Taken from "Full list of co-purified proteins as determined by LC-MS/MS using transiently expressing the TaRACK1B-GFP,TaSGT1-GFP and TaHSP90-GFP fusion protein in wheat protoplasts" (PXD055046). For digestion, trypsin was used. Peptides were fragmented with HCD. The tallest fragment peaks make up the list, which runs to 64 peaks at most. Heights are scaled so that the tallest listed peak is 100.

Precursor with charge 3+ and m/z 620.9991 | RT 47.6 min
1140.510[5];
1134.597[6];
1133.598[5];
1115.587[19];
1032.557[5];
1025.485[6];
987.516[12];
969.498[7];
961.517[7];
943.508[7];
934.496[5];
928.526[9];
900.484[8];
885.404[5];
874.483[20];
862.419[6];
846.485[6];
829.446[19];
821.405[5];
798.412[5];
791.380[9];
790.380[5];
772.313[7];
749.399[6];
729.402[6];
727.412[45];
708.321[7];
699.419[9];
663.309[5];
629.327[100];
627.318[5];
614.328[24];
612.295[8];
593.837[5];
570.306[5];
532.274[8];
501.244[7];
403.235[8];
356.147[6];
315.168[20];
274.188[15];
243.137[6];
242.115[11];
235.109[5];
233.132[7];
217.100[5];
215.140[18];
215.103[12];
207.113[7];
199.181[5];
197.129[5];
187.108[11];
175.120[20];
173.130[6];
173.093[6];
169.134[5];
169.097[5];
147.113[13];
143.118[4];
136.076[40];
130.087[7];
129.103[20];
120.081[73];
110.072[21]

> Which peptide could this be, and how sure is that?
DRQTLLFSATVPEEVR, probability 0.99

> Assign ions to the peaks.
{"y1": 175.120, "y2": 274.188, "y3": 403.235, "y4": 532.274, "y5": 629.327, "y5^2": 315.168, "y7": 829.446, "y8": 900.484, "y9": 987.516, "y10": 1134.597, "b4": 501.244, "b5": 614.328, "b6": 727.412, "b7": 874.483, "b8": 961.517, "b9": 1032.557, "b10": 1133.598, "y5-17": 612.295, "y9-18": 969.498, "b8-18": 943.508, "b10-18": 1115.587, "a6": 699.419, "a7": 846.485, "VP-28 internal": 169.134, "AT internal": 173.093, "VP internal": 197.129, "FS-28 internal": 207.113, "TL internal": 215.140, "FS-18 internal": 217.100, "FS internal": 235.109, "PEE internal": 356.147, "imm(F)": 120.081}

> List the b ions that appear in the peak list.
b4, b5, b6, b7, b8, b9 and b10.

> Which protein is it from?
ATP-dependent RNA helicase (CFC21_047467, A0A9R1FYL9), residues 306 to 321; it is shared, with other genes numbering 1.

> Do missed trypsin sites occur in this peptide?
1 found, after R2.